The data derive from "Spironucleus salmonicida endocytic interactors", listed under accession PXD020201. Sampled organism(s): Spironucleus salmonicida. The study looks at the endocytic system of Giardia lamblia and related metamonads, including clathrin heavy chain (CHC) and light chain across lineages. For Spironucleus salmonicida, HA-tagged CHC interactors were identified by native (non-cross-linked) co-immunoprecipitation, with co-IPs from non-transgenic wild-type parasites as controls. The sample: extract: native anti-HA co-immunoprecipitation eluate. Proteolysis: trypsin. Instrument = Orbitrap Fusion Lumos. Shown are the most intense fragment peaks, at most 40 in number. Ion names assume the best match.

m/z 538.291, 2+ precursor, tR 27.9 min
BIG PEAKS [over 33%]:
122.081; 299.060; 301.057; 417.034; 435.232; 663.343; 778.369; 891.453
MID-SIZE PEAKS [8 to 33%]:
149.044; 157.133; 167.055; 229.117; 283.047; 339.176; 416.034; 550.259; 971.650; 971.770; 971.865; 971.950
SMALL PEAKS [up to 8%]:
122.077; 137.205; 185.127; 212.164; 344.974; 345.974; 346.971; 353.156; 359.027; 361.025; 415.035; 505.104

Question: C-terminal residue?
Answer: Arginine, i.e. R.

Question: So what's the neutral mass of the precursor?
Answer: 1074.567 Da, where the mass equals 2 times (m/z − 1.00728).

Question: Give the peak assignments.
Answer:
| m/z | ion |
|---|---|
| 435.232 | y3 |
| 550.259 | y4 |
| 663.343 | y5 |
| 778.369 | y6 |
| 891.453 | y7 |
| 185.127 | b2 |
| 157.133 | a2 |

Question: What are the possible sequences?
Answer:
- AIIDLDYPR (prob. 99%)

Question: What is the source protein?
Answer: Uncharacterized protein (SS50377_21659, A0A9P8LXL8), residues 189 to 197; it is shared, with other genes numbering 3.